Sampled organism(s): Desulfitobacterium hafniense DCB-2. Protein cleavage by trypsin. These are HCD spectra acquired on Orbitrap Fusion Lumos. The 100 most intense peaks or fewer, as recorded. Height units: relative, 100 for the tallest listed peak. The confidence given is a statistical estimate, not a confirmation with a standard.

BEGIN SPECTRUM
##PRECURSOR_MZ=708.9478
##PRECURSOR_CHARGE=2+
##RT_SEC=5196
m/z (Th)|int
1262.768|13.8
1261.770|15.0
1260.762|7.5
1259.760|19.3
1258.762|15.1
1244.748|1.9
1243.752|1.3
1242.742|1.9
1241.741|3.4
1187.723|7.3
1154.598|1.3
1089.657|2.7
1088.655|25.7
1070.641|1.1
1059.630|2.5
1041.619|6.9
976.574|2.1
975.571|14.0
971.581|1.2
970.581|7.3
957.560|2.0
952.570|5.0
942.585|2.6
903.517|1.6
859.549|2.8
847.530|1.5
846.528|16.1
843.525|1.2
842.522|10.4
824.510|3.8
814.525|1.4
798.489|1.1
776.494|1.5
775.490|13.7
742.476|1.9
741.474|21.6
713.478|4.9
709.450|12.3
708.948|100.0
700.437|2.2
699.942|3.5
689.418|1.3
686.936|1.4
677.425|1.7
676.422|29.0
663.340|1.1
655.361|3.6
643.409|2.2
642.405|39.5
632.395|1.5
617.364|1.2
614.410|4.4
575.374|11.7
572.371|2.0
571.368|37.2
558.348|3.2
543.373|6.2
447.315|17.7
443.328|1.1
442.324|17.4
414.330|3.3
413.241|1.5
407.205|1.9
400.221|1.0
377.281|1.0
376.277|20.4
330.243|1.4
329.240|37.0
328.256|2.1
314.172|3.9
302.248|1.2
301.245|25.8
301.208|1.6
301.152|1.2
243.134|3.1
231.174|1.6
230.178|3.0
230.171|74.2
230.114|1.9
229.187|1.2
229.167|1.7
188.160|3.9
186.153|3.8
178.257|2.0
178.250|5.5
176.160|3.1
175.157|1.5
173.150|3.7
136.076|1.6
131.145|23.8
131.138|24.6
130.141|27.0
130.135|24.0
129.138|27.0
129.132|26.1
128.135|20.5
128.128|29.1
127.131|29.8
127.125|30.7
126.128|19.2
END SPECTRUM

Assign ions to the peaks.
708.95 precursor 2+, 230.17 intact tag, 642.41 b4, 571.37 b3, 329.24 b1, 127.13 reporter, 127.13 reporter, 128.13 reporter, 676.42 y4, 130.14 reporter, 129.14 reporter, 129.13 reporter, 301.25 a1, 1088.66 y8, 131.14 reporter, 130.14 reporter, 131.15 reporter, 741.47 b5, 128.14 reporter, 376.28 y1, 126.13 reporter, 447.32 y2, 442.32 b2, 846.53 y6, 975.57 y7, 775.49 y5, 709.45 precursor 2+ 13C, 575.37 y3, 842.52 b6, 970.58 b7, 1041.62 b8, 543.37 a3, 952.57 b7-H2O, 713.48 a5, 614.41 a4, 314.17 internal LEA, 824.51 b6-H2O, 699.94 precursor-H2O 2+, 414.33 a2, 558.35 y3-NH3, 243.13 internal LE, 1089.66 y8 13C, 942.59 a7, 643.41 b4 13C, 976.57 y7 13C, 572.37 b3 13C, 957.56 y7-H2O, 230.11 internal TQ, 742.48 b5 13C, 677.43 y4 13C, 231.17 intact tag 13C, 847.53 y6 13C, 413.24 internal LEAV, 776.49 y5 13C, 330.24 b1 13C, 814.53 a6, 301.15 internal TQA, 971.58 b7 13C, 302.25 a1 13C, 843.53 b6 13C, 443.33 b2 13C, 1070.64 y8-H2O, 377.28 y1 13C, 400.22 internal AVTQ

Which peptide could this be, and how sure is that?
[+229.1629]-VLEAVTQAK[+229.1629]
Estimated confidence: 0.99

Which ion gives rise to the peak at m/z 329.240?
m/z 329.240 = b1; the first residue (V), charge 1+.

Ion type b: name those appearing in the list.
b1, b2, b3, b4, b5, b6, b7 and b8.